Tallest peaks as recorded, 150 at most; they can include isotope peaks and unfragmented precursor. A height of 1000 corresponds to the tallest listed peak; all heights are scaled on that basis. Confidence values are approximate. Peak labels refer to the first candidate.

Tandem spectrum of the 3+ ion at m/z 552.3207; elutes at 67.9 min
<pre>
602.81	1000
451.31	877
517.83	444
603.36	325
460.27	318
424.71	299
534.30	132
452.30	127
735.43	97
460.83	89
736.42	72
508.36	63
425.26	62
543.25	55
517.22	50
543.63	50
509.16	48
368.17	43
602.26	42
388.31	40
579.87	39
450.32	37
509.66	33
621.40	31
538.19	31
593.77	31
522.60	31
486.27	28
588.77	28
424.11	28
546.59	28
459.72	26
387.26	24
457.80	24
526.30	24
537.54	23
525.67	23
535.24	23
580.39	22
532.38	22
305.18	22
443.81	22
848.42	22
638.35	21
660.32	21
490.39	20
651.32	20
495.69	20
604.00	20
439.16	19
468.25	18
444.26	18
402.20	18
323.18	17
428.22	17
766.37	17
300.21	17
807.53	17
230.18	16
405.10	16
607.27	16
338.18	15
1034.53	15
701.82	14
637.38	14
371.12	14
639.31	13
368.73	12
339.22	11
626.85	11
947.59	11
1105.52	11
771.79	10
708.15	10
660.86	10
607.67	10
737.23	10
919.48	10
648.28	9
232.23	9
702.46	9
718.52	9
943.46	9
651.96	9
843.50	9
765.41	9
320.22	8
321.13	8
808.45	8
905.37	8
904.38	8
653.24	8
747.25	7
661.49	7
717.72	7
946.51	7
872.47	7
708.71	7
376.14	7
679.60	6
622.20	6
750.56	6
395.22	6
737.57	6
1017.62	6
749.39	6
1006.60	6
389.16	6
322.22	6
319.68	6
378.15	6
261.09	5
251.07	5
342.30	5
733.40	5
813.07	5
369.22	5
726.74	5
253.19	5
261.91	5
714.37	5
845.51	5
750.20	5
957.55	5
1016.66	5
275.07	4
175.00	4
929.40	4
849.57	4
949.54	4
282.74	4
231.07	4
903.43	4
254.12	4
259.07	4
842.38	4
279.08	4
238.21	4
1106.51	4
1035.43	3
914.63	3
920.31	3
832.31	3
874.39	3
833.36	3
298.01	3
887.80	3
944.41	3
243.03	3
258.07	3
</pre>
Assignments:
451.31  y_1
621.40  y_3
460.83  y_6++
735.43  b_4
848.42  b_5
424.71  b_5++
460.27  b_6++
517.83  b_7++
602.81  b_9++
532.38  y_2-H2O
452.30  y_1 M+1
849.57  b_5 M+1
Call: [+304.2071]-GMNQLADAVK[+304.2071] [99%]
Modified residues: a TMTpro tag on the N-terminus and a TMTpro tag on K10
Molecular formula: C59[13C]14H125N15[15N]4O21S
Calculated monoisotopic mass: 1653.9369 Da
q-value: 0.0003
Neutral mass: 1653.940 Da
Order taken from the database: G1-Q4, A8-V9

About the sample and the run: This sample is of Streptomyces formicae origin. Conditions of this sample: material: whole-cell biomass; medium: SFM agar; time: 5 days growth. The protease here was trypsin. Mass spectrometer Orbitrap Eclipse, fragmentation CID. The fragment scans are low resolution (about ±0.5 m/z).